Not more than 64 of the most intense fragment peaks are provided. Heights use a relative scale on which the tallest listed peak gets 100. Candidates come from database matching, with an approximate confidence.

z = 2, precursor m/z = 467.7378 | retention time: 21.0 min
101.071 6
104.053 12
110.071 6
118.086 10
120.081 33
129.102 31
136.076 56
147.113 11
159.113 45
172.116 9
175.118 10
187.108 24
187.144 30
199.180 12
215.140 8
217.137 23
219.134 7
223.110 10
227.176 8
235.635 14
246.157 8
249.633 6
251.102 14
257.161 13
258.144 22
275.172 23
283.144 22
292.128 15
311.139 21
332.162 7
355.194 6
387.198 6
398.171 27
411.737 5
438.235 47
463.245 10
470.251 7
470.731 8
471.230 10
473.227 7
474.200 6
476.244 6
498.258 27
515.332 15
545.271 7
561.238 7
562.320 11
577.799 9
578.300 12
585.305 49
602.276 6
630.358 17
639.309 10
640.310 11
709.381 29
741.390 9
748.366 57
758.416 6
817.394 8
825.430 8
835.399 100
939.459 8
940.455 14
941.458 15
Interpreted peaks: 147.11 [y1], 275.17 [y2], 438.24 [y3], 585.31 [y4], 748.37 [y5], 835.40 [y6], 187.11 [b2], 129.10 [y1-H2O], 257.16 [y2-H2O], 258.14 [y2-NH3], 817.39 [y6-H2O], 332.16 [b3-H2O], 159.11 [a2], 223.11 [internal-SY-CO], 251.10 [internal-SY], 283.14 [internal-YF-CO], 292.13 [internal-YQ], 311.14 [internal-YF], 398.17 [internal-SYF], 474.20 [internal-YFY], 561.24 [internal-SYFY], 101.07 [Q immonium], 120.08 [F immonium], 136.08 [Y immonium]
Sequence: VSYFYQK 0.99
PTMs: none; Precursor mass error: +1.5 ppm; Cleavages seen: 6 of 6; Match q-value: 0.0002; Measured neutral mass: 933.461 Da; Order not fixed by the main ion series: none
Likely interfering peptide: GRFHFQDGAVLR, charge 3, m/z 468.25; its peaks: 175.12 [y1], 498.26 [b4], 515.33 [y5], 630.36 [y6], 758.42 [y7]

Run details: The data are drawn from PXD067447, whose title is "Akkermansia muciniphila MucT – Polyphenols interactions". Sample from Akkermansia muciniphila ATCC BAA-835. The sample was digested using trypsin. Peptides were fragmented with HCD and the spectra were recorded on Orbitrap Exploris 480.